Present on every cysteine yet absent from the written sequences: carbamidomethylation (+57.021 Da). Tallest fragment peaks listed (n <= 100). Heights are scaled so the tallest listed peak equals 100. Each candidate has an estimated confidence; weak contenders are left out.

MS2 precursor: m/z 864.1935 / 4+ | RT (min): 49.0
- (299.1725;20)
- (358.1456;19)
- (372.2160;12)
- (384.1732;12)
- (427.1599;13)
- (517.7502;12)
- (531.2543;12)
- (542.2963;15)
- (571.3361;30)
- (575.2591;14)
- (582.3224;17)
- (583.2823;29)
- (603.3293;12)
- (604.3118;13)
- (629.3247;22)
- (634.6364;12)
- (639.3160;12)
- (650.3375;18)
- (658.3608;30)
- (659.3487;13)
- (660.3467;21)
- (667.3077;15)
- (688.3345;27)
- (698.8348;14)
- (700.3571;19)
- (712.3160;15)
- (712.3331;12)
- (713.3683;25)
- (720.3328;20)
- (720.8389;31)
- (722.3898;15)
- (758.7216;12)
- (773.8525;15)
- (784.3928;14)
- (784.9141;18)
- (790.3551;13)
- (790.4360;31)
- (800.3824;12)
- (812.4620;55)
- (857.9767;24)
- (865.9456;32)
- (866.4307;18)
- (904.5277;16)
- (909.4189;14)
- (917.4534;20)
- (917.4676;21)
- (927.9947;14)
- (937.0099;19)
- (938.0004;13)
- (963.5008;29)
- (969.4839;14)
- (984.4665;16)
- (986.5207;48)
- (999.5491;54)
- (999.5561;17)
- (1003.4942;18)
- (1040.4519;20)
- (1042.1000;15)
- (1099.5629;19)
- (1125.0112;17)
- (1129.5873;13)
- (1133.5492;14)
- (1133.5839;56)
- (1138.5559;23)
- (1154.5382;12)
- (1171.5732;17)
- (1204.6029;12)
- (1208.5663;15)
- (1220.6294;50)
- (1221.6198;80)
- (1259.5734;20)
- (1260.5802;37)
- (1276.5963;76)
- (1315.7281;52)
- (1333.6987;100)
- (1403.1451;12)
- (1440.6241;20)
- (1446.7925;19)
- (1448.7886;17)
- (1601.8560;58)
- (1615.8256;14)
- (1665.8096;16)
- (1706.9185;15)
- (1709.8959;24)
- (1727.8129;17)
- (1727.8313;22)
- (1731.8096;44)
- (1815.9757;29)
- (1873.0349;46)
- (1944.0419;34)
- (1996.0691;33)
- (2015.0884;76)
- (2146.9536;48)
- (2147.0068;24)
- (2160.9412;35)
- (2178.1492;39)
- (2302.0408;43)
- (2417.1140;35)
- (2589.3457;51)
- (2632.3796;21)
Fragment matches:
790.4360	y(7)
1315.7281	y(12)
658.3608	y(12)²⁺
1601.8560	y(15) +TNA
857.9767	y(16)²⁺ +L
1815.9757	y(17) +T
937.0099	y(18)²⁺ +G
1944.0419	y(19) +A
2015.0884	y(20) +A
2178.1492	y(21) +Y
604.3118	b(5)
1276.5963	b(11)
927.9947	y(18)-H2O²⁺
688.3345	b(6)-NH3
1259.5734	b(11)-NH3
Assignment: QLTFNTQSNNQYAAGTLTNAPFAPIALTDKDK [very likely]
Calculated monoisotopic mass: 3452.7212 Da | Backbone bonds with an ion: 10 of 31 | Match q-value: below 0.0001
Probable second peptide in the scan: LGTGASLMWPGNIVQGK/2 at m/z 864.96, with y(8) 812.4620, b(9) 917.4534, y(10) 1129.5873, y(16) 1615.8256

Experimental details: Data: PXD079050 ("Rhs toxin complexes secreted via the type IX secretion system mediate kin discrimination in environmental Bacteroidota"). The sample comes from Chryseobacterium nematophagum. Conditions of this sample: material: culture supernatant (secreted proteins); genotype: wild type; time: overnight culture; extract: TCA precipitation. Enzymatic digestion was performed using trypsin. The instrument in this experiment was timsTOF HT.